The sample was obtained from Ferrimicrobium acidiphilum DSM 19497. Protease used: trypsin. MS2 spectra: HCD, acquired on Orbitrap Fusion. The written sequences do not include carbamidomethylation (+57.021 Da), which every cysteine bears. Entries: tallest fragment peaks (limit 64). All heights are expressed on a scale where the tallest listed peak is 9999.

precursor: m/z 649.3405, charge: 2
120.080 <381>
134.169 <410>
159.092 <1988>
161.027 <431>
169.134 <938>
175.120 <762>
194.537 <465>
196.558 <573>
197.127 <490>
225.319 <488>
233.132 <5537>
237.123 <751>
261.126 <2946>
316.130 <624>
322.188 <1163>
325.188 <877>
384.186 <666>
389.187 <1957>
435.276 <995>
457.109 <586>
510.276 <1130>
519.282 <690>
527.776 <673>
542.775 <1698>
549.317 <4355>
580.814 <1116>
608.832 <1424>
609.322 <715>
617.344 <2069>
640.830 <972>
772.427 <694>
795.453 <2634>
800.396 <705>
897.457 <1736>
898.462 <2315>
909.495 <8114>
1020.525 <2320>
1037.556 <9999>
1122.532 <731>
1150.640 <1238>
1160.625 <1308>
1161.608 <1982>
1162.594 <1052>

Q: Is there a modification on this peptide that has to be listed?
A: Yes. Present: oxidation on M1.

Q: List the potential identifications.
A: M[Oxidation]LQNFVNIFR 99%

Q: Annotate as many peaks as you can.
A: 120.080 (imm F) | 175.120 (y1) | 233.132 (a2) | 261.126 (b2) | 322.188 (y2) | 325.188 (b3-CH4SO) | 389.187 (b3) | 435.276 (y3) | 519.282 (y8++) | 549.317 (y4) | 617.344 (prec-CH4SO++) | 640.830 (prec-NH3++) | 795.453 (y6) | 909.495 (y7) | 1020.525 (y8-NH3) | 1037.556 (y8) | 1150.640 (y9)

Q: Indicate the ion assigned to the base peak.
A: Peak at m/z 1037.556, assigned y8: the last 8 residues (QNFVNIFR), charge 1+.

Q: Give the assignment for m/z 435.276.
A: m/z: 435.276 | Ion: y3 | Description: the last 3 residues (IFR), charge 1+

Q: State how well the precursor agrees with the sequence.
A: The calculated m/z comes out at 649.3397, for an error of +1.2 ppm.

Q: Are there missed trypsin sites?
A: None were missed.